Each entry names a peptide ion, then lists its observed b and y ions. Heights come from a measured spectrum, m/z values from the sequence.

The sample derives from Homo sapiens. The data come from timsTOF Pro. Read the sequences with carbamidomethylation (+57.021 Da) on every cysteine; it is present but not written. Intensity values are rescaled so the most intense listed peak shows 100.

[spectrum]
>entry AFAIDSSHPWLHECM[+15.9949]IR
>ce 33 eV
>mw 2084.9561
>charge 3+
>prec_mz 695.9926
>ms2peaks
(219.113,39) <b2>
(288.203,5) <y2>
(290.150,78) <b3>
(403.234,38) <b4>
(431.189,40) <y6++>
(435.238,12) <y3>
(487.731,58) <y7++>
(518.261,14) <b5>
(580.771,27) <y8++>
(595.269,64) <y4>
(629.297,60) <y9++>
(681.833,40) <b12++>
(697.826,21) <y10++>
(724.312,11) <y5>
(741.342,33) <y11++>
(784.858,32) <y12++>
(829.384,26) <b8>
(842.372,100) <y13++>
(861.371,22) <y6>
(898.914,63) <y14++>
(899.887,29) <b15++>
(926.437,49) <b9>
(934.433,56) <y15++>
(974.455,12) <y7>
(1007.967,12) <y16++>
(1112.516,20) <b10>
(1225.600,20) <b11>
(1257.587,11) <y9>
(1491.702,5) <b13>

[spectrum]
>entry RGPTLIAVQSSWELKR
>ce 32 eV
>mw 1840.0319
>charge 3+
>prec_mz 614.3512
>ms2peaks
(303.214,10) <y2>
(355.221,21) <b7++>
(366.214,17) <y5++>
(404.756,11) <b8++>
(409.730,26) <y6++>
(412.230,12) <b4>
(416.298,8) <y3>
(453.246,18) <y7++>
(468.785,11) <b9++>
(512.301,7) <b10++>
(517.275,12) <y8++>
(525.314,100) <b5>
(545.341,10) <y4>
(566.809,26) <y9++>
(602.328,16) <y10++>
(638.398,20) <b6>
(709.436,84) <b7>
(731.420,11) <y5>
(808.504,34) <b8>
(818.452,19) <y6>
(905.484,28) <y7>
(936.562,4) <b9>
(1023.595,10) <b10>
(1033.542,13) <y8>
(1110.627,13) <b11>
(1132.611,5) <y9>
(1203.648,10) <y10>
(1316.732,6) <y11>

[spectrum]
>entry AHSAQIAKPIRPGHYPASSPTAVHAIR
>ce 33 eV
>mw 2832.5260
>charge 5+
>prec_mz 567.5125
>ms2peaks
(288.203,36) <y2>
(296.135,34) <b3>
(298.187,42) <y5++>
(359.240,100) <y3>
(384.230,8) <y7++>
(432.756,27) <y8++>
(476.272,46) <y9++>
(495.231,55) <b5>
(496.299,63) <y4>
(555.307,37) <y11++>
(595.367,42) <y5>
(603.833,31) <y12++>
(608.315,19) <b6>
(664.383,35) <b13++>
(666.405,38) <y6>
(679.352,68) <b7>
(685.365,29) <y13++>
(767.452,34) <y7>
(807.447,54) <b8>
(814.444,46) <b15++>
(864.505,67) <y8>
(951.537,26) <y9>
(1014.050,57) <y19++>
(1038.569,45) <y10>
(1109.606,20) <y11>
(1113.616,50) <y21++>
(1206.659,8) <y12>